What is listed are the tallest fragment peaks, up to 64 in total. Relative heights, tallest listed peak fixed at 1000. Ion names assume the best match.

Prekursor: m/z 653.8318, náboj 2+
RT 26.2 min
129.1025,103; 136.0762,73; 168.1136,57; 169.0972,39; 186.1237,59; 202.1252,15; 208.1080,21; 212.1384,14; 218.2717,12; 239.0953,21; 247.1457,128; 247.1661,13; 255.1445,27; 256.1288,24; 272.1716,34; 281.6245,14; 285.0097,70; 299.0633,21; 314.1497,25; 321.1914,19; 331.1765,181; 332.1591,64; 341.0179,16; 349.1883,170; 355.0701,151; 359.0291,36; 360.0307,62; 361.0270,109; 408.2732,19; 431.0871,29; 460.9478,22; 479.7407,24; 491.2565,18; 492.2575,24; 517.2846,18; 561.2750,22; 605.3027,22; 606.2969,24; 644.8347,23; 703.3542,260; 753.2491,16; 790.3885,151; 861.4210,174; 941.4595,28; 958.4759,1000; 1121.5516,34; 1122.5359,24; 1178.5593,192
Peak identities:
- y2, 272.1716
- y4, 492.2575
- y5, 606.2969
- y6, 703.3542
- y7, 790.3885
- y8, 861.4210
- y9, 958.4759
- y9^2, 479.7407
- y10, 1121.5516
- y10^2, 561.2750
- y11, 1178.5593
- b2, 186.1237
- b3, 349.1883
- b5, 517.2846
- y2-NH3, 255.1445
- y9-NH3, 941.4595
- b2-H2O, 168.1136
- b2-NH3, 169.0972
- b3-H2O, 331.1765
- b3-NH3, 332.1591
- a3, 321.1914
- prec-H2O^2, 644.8347
- internal-PAS, 256.1288
- imm. Y, 136.0762
Candidate: KGYPASPNGYPR 99%
Source protein: Bone morphogenetic protein 5 (BMP5, P22003)
Position in protein: 114-125
Organism: Homo sapiens

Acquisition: The sample was obtained from Homo sapiens. The digestion used trypsin. Fragmentation was done with HCD.